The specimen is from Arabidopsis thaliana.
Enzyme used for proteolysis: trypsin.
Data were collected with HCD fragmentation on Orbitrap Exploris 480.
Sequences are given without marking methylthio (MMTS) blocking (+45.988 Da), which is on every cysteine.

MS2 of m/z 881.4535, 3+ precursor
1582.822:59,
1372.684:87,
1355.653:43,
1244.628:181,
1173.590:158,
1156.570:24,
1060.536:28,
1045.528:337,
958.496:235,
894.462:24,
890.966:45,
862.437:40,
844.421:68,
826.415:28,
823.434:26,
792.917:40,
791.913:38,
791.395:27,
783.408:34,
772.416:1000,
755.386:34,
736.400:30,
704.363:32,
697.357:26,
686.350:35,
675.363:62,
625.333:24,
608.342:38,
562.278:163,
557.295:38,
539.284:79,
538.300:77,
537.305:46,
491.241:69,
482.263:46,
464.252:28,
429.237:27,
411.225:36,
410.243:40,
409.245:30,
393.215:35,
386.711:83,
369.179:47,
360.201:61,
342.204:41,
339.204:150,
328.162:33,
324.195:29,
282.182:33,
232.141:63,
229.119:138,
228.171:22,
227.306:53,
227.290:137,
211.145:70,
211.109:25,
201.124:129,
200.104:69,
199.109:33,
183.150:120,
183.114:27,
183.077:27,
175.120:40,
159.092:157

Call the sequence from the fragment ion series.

Taking the precursor at m/z 881.4535 with its charge of 3+, we get a neutral mass of 2641.339 Da.

Starting from water plus a proton (19.018), the y series reads from the C-terminus:
y1 175.120: +156.102 = R
y2 232.141: +57.021 = G
y3 360.201: +128.060 = Q
y4 491.241: +131.040 = M
y5 562.278: +71.037 = A
y6 675.363: +113.085 = L/I
y7 772.416: +97.053 = P
y8 958.496: +186.080 = W
y9 1045.528: +87.032 = S
y10 1173.590: +128.062 = Q
y11 1244.628: +71.038 = A
y12 1372.684: +128.056 = Q
y14 1582.822: +210.138 = a gap that may be L/I + P (this step gives no order)
From the final y ion to the full peptide (MH+): 1059.52 = a stretch that the mass alone does not identify

The b ions, taken from the N-terminus, build up from a proton (1.007):
b2 229.119: +228.112 = a gap that may be D + L/I, or E + V, or M + P (this step gives no order)
b3 342.204: +113.085 = L/I
b4 429.237: +87.033 = S
b? 557.295: +128.058 = a gap that may be Q, or A + G (this step gives no order)
b? 704.363: +147.068 = F
b? 791.395: +87.032 = S
b? 862.437: +71.042 = A
b? 1060.536: +198.099 = a gap that may be P + T (this step gives no order)

Result: (228.112 Da)LS(128.058 Da)FSA(198.099 Da)(210.138 Da)QAQSWPLAMQGR, incomplete where a mass is shown. Each L may be isoleucine.

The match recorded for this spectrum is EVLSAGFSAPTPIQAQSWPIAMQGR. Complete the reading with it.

- EV: calculated 228.111, observed 228.112
- AG: calculated 128.059, observed 128.058
- PT: calculated 198.100, observed 198.099
- PI: calculated 210.137, observed 210.138
Whole peptide: calculated 2641.332 Da, measured 2641.339.

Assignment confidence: confident, 99%
Ions assigned: 159.092 = immonium W; 175.120 = y1; 183.150 = int(PI-28); 199.109 = int(PT); 200.104 = int(QA); 201.124 = a2; 211.109 = b2-18; 211.145 = int(PI); 229.119 = b2; 232.141 = y2; 282.182 = int(PIA); 324.195 = b3-18; 328.162 = int(QAQ); 339.204 = int(PIQ); 342.204 = b3; 360.201 = y3; 386.711 = y7^2; 409.245 = int(PTPI); 410.243 = int(PIQA); 411.225 = b4-18; 429.237 = b4; 482.263 = b5-18; 491.241 = y4; 537.305 = int(PTPIQ); 538.300 = int(PIQAQ); 539.284 = b6-18; 557.295 = b6; 562.278 = y5; 608.342 = int(PTPIQA); 625.333 = int(PIQAQS); 675.363 = y6; 686.350 = b7-18; 704.363 = b7; 755.386 = y7-17; 772.416 = y7; 783.408 = y14-17^2; 791.395 = b8; 791.913 = y14^2; 844.421 = b9-18; 862.437 = b9; 890.966 = y16^2; 958.496 = y8; 1045.528 = y9; 1060.536 = b11; 1156.570 = y10-17; 1173.590 = y10; 1244.628 = y11; 1355.653 = y12-17; 1372.684 = y12; 1582.822 = y14